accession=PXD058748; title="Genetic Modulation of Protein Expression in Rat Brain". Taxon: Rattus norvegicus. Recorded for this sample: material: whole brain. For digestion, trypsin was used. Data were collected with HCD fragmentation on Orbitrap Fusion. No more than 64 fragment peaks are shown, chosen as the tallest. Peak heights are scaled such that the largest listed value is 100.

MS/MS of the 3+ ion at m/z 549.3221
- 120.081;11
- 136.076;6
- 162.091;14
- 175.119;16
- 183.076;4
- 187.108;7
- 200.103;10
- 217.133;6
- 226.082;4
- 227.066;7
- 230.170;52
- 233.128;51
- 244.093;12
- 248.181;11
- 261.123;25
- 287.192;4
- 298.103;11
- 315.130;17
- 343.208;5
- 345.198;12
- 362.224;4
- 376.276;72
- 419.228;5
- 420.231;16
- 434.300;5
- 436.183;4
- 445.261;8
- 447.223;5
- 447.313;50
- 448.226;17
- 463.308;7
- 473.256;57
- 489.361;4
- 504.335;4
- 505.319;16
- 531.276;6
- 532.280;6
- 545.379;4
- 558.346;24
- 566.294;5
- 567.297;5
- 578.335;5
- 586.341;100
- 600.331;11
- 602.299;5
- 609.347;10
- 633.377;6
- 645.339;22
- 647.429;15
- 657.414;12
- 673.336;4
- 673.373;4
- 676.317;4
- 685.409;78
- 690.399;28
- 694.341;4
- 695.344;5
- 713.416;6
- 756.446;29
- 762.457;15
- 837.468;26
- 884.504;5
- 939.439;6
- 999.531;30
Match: [TMT6plex]-DQLVAQDVTAK[TMT6plex]
ID confidence: 0.99
Competing matches: n/a
PTMs: a TMT 6/10/11-plex tag on the N-terminus and a TMT 6/10/11-plex tag on K11
Molecular formula: C66[13C]8H126N16[15N]2O23
Bonds covered: 9 of 10
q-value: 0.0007
Precursor neutral mass: 1644.944 Da
Ion assignments: y1 +K[TMT6plex] (376.28), y2 +A (447.31), y4 +VT (647.43), y5 +D (762.46), b1 +[TMT6plex]-D (345.20), b2 +Q (473.26), b3 +L (586.34), b4 +V (685.41), b5 +A (756.45), b6 +Q (884.50), b7 +D (999.53), a2 (445.26), a3 (558.35), a4 (657.41), internal-AQ (200.10), internal-QD (244.09), internal-AQD (315.13), whole tag (230.17)